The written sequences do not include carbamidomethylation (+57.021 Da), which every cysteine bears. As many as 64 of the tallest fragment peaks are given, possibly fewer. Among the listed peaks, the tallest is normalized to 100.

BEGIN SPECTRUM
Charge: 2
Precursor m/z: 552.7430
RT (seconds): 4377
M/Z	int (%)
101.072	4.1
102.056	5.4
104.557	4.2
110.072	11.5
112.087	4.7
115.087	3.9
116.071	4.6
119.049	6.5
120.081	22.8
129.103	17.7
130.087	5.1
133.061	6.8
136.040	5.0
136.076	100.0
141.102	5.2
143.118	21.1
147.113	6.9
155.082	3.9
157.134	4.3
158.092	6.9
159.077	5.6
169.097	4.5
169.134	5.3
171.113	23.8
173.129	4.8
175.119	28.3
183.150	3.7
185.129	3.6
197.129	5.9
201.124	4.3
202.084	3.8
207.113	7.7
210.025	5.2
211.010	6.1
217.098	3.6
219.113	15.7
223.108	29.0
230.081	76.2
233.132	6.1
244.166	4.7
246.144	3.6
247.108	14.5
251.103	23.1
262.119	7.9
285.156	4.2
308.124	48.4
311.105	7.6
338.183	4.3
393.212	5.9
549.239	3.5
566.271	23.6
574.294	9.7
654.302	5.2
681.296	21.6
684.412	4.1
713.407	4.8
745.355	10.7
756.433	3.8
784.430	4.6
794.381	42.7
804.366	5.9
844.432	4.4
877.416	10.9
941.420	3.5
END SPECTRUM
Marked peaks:
m/z 175.119: y1 +R
m/z 338.183: y2 +Y
m/z 566.271: y4 +NN
m/z 681.296: y5 +D
m/z 794.381: y6 +L
m/z 941.420: y7 +M[+15.9949]
m/z 311.105: b2 +YM[+15.9949]
m/z 158.092: y1-NH3
m/z 549.239: y4-NH3
m/z 877.416: y7-CH4SO
m/z 247.108: b2-CH4SO
m/z 112.087: immonium R-NH3
m/z 136.076: immonium Y
Likeliest peptide: YM[+15.9949]LDNNYR
How sure: 99%
Modifications: oxidation on M2
Precursor error: +0.8 ppm
Matched intensity: 35%
Bonds covered: 6 of 7
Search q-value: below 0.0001
From protein: ADP-L-glycero-D-manno-heptose-6-epimerase (hldD, Q7WGU9)
Precursor neutral mass: 1103.471 Da
Order not shown by the fragments: none

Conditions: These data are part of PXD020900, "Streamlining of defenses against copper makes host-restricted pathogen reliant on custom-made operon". The sample was taken from Bordetella bronchiseptica. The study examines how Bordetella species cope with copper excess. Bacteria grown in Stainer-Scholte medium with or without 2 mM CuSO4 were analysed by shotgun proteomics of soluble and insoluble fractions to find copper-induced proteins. Sample conditions: material: cells; medium: Stainer-Scholte medium. Enzyme used for proteolysis: trypsin. Spectra from Q Exactive.